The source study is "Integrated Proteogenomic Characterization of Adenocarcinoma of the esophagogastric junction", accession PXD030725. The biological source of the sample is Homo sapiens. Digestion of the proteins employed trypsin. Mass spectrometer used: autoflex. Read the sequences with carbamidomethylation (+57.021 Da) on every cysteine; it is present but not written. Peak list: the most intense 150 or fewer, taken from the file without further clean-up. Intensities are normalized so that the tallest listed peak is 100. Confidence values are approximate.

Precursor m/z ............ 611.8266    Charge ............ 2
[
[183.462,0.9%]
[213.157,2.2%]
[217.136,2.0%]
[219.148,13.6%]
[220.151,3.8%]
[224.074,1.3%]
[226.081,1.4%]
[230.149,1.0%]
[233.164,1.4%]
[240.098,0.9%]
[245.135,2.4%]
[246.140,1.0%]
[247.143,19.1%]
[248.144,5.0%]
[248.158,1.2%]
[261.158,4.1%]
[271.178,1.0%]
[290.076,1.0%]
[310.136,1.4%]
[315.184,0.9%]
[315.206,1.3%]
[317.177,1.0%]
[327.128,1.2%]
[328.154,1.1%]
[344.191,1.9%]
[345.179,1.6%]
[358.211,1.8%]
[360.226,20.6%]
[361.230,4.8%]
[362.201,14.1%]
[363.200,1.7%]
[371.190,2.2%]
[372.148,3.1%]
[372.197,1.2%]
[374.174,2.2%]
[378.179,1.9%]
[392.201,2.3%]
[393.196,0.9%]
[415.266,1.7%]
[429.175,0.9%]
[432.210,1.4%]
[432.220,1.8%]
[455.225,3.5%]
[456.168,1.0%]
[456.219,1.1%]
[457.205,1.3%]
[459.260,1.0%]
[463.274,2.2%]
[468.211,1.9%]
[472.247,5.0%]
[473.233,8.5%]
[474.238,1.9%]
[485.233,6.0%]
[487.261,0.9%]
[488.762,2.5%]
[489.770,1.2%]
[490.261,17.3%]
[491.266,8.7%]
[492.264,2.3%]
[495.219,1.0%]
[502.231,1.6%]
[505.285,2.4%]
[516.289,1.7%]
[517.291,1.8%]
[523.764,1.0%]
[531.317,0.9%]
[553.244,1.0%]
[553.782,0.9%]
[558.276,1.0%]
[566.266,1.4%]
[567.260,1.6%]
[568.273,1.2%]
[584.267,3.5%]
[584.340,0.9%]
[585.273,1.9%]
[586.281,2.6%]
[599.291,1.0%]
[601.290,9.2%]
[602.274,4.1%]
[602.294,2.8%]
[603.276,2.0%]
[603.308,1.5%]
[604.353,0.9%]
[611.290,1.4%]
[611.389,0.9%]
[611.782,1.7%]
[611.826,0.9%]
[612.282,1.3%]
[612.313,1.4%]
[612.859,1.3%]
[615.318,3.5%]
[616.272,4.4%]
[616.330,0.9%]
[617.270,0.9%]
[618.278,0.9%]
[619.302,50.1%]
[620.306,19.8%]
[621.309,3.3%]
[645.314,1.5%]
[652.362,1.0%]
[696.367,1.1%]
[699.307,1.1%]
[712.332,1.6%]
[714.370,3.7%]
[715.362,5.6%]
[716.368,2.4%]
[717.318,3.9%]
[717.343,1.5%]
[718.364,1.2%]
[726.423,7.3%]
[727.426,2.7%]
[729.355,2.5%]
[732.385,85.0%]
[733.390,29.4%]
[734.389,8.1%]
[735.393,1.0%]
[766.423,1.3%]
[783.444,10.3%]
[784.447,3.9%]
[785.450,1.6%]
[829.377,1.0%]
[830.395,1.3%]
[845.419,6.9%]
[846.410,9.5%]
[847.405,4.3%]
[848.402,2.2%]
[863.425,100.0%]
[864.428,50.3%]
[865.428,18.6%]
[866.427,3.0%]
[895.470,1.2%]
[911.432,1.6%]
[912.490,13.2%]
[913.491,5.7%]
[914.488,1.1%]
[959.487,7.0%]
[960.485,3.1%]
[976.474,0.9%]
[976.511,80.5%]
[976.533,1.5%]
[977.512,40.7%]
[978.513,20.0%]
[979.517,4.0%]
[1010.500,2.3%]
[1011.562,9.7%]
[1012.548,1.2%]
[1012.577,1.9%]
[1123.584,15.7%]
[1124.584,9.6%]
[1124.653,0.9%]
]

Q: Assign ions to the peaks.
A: a2 at 219.148 | a2 isotope at 220.151 | y2-H2O at 230.149 | internal-FL-CO at 233.164 | b2 at 247.143 | b2 isotope at 248.144 | y2 at 248.158 | internal-FL at 261.158 | y3-H2O at 344.191 | y3-NH3 at 345.179 | b3 at 360.226 | b3 isotope at 361.230 | y3 at 362.201 | internal-IEQ at 371.190 | internal-EQN at 372.148 | internal-IEQ isotope at 372.197 | internal-MIE at 374.174 | internal-FLM at 392.201 | y7++ at 432.220 | y4-H2O at 472.247 | y4-NH3 at 473.233 | y4-NH3 isotope at 474.238 | internal-IEQN at 485.233 | y8++ at 488.762 | y4 at 490.261 | y4 isotope at 491.266 | internal-MIEQ at 502.231 | internal-FLMI at 505.285 | y9-NH3++ at 553.782 | y5-H2O at 601.290 | y5-NH3 at 602.274 | y5-H2O isotope at 602.294 | y5-NH3 isotope at 603.276 | precursor-NH3++ at 603.308 | b5 at 604.353 | precursor++ at 611.826 | y5 at 619.302 | y5 isotope at 620.306 | y5 2nd isotope at 621.309 | y6-H2O at 714.370 | y6-NH3 at 715.362 | y6-NH3 isotope at 716.368 | y6 at 732.385 | y6 isotope at 733.390 | y6 2nd isotope at 734.389 | y6 3rd isotope at 735.393 | y7-H2O at 845.419 | y7 at 863.425 | y7 isotope at 864.428 | y7 2nd isotope at 865.428 | y7 3rd isotope at 866.427 | y8-NH3 at 959.487 | y8-NH3 isotope at 960.485 | y8 at 976.511 | y8 isotope at 977.512 | y8 2nd isotope at 978.513 | y8 3rd isotope at 979.517 | y9 at 1123.584 | y9 isotope at 1124.584

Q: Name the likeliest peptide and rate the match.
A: VFLMIEQNTK (99%)

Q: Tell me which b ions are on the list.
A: b2, b3 and b5.

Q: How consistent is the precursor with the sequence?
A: A theoretical m/z of 611.8286 puts the error at -3.3 ppm.